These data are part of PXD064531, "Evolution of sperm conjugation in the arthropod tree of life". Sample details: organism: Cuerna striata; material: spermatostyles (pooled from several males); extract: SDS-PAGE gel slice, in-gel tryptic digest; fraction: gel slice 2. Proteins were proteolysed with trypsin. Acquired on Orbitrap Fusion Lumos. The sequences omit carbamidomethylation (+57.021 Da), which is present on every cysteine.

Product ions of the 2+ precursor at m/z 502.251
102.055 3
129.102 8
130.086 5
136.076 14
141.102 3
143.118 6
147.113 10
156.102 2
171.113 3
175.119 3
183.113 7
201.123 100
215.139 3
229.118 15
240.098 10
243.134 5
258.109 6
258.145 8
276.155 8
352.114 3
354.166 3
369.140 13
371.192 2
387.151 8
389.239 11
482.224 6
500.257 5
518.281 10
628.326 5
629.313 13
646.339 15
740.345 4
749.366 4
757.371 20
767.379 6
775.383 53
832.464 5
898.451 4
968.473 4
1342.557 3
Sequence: DLEQELEK [secure]
Elemental formula: C42H70N10O18 | Monoisotopic mass: 1002.4870 Da | Bond coverage: 6 of 7 | Stretches of unproven order: D1-L2
Assigned peaks:
102.055 3 Imm-E
129.102 8 y1-H2O
130.086 5 y1-NH3
136.076 14 ?
141.102 3 ?
143.118 6 ?
147.113 10 y1
156.102 2 ?
171.113 3 ?
175.119 3 ?
183.113 7 ?
201.123 100 a2
215.139 3 internal LE-CO
229.118 15 b2
240.098 10 internal EQ-H2O
243.134 5 internal LE
258.109 6 internal EQ
258.145 8 y2-H2O
276.155 8 y2
352.114 3 ?
354.166 3 ?
369.140 13 internal EQE-H2O
371.192 2 internal LEQ
387.151 8 internal EQE
389.239 11 y3
482.224 6 ?
500.257 5 ?
518.281 10 y4
628.326 5 y5-H2O
629.313 13 y5-NH3
646.339 15 y5
740.345 4 ?
749.366 4 ?
757.371 20 y6-H2O
767.379 6 ?
775.383 53 y6
832.464 5 ?
898.451 4 ?
968.473 4 ?
1342.557 3 ?